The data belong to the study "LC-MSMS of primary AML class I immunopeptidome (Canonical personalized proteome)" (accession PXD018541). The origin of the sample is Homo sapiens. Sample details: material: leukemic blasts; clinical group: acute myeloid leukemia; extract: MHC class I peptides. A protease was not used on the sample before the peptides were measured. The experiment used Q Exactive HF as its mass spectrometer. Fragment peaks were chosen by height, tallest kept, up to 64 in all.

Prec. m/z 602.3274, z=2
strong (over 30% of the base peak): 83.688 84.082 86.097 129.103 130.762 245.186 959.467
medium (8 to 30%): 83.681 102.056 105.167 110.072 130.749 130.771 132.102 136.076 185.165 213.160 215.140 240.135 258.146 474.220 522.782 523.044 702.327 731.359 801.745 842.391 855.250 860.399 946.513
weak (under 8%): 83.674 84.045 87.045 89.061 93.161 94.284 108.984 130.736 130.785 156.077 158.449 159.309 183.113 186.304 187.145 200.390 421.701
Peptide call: KESEEKEVLL - 99%
Chemical formula: C52H90N12O20 | Monoisotopic mass: 1202.6394 Da | Mass error: +0.7 ppm | Matched intensity: 48% | Bonds covered: 6 of 9 | Species: Homo sapiens | Neutral mass: 1202.640 Da | Order not fixed by the main ion series: K1-E2, S3-E4, E5-K6
Assignments: imm(E-H2O) (84.05); imm(K-NH3) (84.08); imm(L/I) (86.10); imm(E) (102.06); y1 (132.10); b2-H2O (240.14); y2 (245.19); b2 (258.15); b7-H2O^2 (421.70); b4 (474.22); b6 (731.36); b7-H2O (842.39); b7 (860.40); y8 (946.51); b8 (959.47)